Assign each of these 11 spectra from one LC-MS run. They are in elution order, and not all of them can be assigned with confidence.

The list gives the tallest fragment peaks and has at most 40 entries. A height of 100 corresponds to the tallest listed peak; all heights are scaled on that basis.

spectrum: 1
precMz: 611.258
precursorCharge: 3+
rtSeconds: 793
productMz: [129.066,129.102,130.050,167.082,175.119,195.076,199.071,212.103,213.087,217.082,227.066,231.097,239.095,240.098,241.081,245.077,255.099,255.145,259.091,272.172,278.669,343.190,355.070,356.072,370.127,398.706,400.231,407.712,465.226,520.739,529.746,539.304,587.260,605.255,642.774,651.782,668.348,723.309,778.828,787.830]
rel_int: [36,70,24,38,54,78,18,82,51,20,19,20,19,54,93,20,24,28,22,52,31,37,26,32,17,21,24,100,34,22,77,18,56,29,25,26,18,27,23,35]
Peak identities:
y1	175.119
int. ED-CO	217.082
int. ED-H2O	227.066
int. EE-CO	231.097
b2-H2O	240.098
b2-NH3	241.081
int. ED	245.077
y2-NH3	255.145
int. EE	259.091
y2	272.172
y4²⁺	278.669
y5²⁺	343.190
b3-NH3	370.127
y6-H2O²⁺	398.706
y3	400.231
y6²⁺	407.712
y7²⁺	465.226
y8-H2O²⁺	520.739
y8²⁺	529.746
y4-NH3	539.304
y9²⁺	587.260
prec-H2O³⁺	605.255
y10-H2O²⁺	642.774
y10²⁺	651.782
y5-NH3	668.348
y11²⁺	723.309
y12-H2O²⁺	778.828
y12²⁺	787.830
Match: QEEE(me)EDEDEERQPR, probability 85%

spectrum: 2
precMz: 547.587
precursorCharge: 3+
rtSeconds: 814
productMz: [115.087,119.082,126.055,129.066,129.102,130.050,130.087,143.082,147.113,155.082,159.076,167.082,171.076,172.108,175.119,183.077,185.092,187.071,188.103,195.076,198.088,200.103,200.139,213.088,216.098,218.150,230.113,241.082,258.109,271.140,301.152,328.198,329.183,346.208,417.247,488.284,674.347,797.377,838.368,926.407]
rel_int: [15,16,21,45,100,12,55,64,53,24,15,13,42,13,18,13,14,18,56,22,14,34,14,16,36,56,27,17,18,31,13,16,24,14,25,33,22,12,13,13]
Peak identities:
y1-H2O	129.102
y1-NH3	130.087
y1	147.113
a2	188.103
b2-H2O	198.088
y2-H2O	200.139
b2	216.098
y2	218.150
int. GEA	258.109
int. QAA	271.140
int. TQA	301.152
y3-H2O	328.198
y3-NH3	329.183
y3	346.208
y4	417.247
y5	488.284
y7	674.347
Match: NTTQAAQETGEAAQAK with a sodium ion in place of a proton (+21.982 Da); the site is not settled, probability 90%

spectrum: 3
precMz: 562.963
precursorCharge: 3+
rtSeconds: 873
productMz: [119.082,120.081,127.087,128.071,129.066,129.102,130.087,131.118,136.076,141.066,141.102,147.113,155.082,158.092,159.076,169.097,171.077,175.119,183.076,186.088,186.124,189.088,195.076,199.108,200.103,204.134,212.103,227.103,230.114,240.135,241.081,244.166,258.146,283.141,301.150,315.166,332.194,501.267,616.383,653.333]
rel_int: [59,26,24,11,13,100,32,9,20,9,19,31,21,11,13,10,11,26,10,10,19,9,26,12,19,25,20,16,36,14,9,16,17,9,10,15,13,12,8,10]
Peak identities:
y1-H2O	129.102
y1-NH3	130.087
y1	147.113
y2-H2O	186.124
y2	204.134
b2-H2O	212.103
b2	230.114
b3-H2O	283.141
b3	301.150
y3-NH3	315.166
y3	332.194
y5	616.383
Match: TQAQGTNLQEK(cam)VQGK, probability 40%

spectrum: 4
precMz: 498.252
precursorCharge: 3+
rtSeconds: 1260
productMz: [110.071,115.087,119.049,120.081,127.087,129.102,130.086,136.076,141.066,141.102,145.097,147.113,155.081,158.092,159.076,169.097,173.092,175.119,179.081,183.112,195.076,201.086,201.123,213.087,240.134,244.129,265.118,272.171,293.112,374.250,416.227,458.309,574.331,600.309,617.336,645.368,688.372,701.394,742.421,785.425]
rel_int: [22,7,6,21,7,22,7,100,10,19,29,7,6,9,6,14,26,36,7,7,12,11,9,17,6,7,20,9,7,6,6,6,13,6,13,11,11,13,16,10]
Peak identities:
Imm-Y	136.076
int. PA-CO	141.102
a2	145.097
b2-H2O	155.081
y1-NH3	158.092
int. PA	169.097
b2	173.092
y1	175.119
int. AE	201.086
int. PAA	240.134
b3	244.129
int. EY-CO	265.118
int. EY	293.112
y5-NH3	600.309
y5	617.336
y6	688.372
y7	785.425
Match: TAAEYATPAAEK(carb)AR, probability 30%

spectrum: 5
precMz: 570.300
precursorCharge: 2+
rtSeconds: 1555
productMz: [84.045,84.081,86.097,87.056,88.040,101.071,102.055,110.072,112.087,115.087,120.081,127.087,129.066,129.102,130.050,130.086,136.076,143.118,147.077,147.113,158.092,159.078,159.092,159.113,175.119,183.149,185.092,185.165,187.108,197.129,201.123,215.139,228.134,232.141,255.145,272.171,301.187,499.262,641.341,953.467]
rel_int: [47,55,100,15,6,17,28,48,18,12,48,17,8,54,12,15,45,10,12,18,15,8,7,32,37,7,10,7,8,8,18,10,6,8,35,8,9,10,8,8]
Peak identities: none
Match: no confident match

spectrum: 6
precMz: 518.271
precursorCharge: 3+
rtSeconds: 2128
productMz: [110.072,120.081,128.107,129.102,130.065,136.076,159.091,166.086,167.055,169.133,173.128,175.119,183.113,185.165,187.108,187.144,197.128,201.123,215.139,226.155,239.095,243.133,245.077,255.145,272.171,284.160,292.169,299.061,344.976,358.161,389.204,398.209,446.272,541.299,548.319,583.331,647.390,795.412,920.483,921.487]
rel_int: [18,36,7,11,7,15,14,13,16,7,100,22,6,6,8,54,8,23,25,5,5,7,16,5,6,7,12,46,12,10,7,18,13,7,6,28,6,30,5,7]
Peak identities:
Imm-H	110.072
int. VP-CO	169.133
a2	173.128
y1	175.119
b2-H2O	183.113
int. LT-CO	187.144
int. VP	197.128
b2	201.123
int. LT	215.139
int. LE	243.133
int. ED	245.077
b3-H2O	284.160
y5²⁺	292.169
int. LED	358.161
y7-H2O²⁺	389.204
y7²⁺	398.209
y4	446.272
y5	583.331
y7	795.412
Match: SLTLEDVPN(deam)HGTIR, probability 85%

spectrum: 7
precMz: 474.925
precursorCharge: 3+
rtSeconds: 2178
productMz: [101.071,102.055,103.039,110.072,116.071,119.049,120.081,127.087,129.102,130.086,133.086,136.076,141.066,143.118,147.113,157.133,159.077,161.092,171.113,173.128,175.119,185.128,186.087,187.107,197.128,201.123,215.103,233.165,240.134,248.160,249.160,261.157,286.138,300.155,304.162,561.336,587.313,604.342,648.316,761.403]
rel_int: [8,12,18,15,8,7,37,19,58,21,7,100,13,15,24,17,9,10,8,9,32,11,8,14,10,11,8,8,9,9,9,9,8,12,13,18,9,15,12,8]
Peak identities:
Imm-Q	101.071
y2-NH3²⁺	116.071
y1-H2O	129.102
y1-NH3	130.086
Imm-Y	136.076
y1	147.113
a2	157.133
b2	185.128
y2	248.160
int. ADV	286.138
b3	300.155
y5-NH3	587.313
y5	604.342
Match: LADVASYVGQK(carb)TK, probability 40%

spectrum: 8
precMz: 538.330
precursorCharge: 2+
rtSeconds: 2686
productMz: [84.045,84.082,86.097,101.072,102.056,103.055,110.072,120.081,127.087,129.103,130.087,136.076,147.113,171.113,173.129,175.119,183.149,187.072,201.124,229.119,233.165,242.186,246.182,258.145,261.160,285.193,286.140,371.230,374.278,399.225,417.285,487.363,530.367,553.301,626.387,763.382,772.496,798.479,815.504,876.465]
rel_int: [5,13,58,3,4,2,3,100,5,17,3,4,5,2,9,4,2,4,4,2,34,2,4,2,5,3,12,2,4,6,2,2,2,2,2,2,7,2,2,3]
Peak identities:
Imm-E-H2O	84.045
Imm-K-NH3	84.082
Imm-L/I	86.097
Imm-E	102.056
Imm-F	120.081
y1-H2O	129.103
y1-NH3	130.087
y1	147.113
int. LG	171.113
int. GE	187.072
int. EV-CO	201.124
int. EV	229.119
a2	233.165
y2	246.182
b2	261.160
int. LK(carb)	285.193
int. GEV	286.140
y6-NH3²⁺	371.230
int. LGEV	399.225
y3	417.285
y4	530.367
y7-NH3	798.479
y7	815.504
Match: FLGEVLK(carb)VK, probability 55% or (carb)-FLGEVLKVK, probability 5%
The peaks do not settle the modification site.

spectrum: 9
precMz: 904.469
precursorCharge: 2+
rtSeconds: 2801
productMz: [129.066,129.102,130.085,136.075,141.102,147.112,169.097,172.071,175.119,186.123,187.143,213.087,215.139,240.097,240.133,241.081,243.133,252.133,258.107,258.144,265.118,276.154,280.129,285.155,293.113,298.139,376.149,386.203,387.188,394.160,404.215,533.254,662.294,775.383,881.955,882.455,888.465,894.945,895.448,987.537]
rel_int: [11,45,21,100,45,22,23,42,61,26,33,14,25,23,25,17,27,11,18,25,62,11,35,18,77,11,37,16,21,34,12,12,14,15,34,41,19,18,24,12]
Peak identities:
y1-H2O	129.102
y1-NH3	130.085
Imm-Y	136.075
y1	147.112
int. TI-CO	187.143
int. TI	215.139
int. EQ-H2O	240.097
int. IE	243.133
int. EQ	258.107
y2-H2O	258.144
a2	265.118
y2	276.154
b2	293.113
b3-H2O	376.149
y3-H2O	386.203
y3-NH3	387.188
b3	394.160
y3	404.215
y4	533.254
y5	662.294
y6	775.383
y7	888.465
y8	987.537
Match: YETIEK(cam)VLLEEQEK, probability 65% or YETIE(cam)KVLLEEQEK, probability 5%
The peaks do not settle the modification site.

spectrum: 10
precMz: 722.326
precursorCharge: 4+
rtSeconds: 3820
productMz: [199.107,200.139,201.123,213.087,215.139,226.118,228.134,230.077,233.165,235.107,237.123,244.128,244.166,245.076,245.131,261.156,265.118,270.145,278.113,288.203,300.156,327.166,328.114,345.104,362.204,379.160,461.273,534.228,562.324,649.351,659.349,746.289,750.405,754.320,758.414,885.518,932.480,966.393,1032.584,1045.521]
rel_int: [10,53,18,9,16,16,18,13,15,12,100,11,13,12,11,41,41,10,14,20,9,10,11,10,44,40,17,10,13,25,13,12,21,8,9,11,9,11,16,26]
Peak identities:
int. NI-CO	200.139
int. TV	201.123
int. DP	213.087
int. NI	228.134
int. DN	230.077
a2	237.123
y2-NH3	244.128
y2	261.156
b2	265.118
int. YN	278.113
int. DPD	328.114
int. DND	345.104
y3	362.204
b3	379.160
y4	461.273
int. DFRD	534.228
y5	562.324
y6	649.351
y7	750.405
b8-NH3	966.393
Match: TYNIFDNDPDFRDDYGWTSTVTNK isolated at M+2, probability 90%

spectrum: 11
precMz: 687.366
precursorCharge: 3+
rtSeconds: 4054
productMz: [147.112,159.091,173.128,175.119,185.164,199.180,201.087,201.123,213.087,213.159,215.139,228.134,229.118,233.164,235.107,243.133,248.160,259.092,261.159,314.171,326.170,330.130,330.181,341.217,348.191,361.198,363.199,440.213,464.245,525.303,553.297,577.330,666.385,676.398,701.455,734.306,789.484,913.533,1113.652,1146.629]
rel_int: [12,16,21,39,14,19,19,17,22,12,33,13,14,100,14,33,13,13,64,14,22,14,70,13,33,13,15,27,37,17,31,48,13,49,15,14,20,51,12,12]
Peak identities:
y1	175.119
a2	215.139
b2	243.133
b3	314.171
int. EAE	330.130
y3	363.199
y4	464.245
y5	577.330
y6	676.398
y7	789.484
Match: IEAEELSLDAAELVITSTR, probability 60% or IEAEELALDGTEIVITSTR, probability 25%
The fragments do not clearly separate these candidates.

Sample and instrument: Proteins were subjected to digestion with trypsin. Peptide fragmentation: HCD.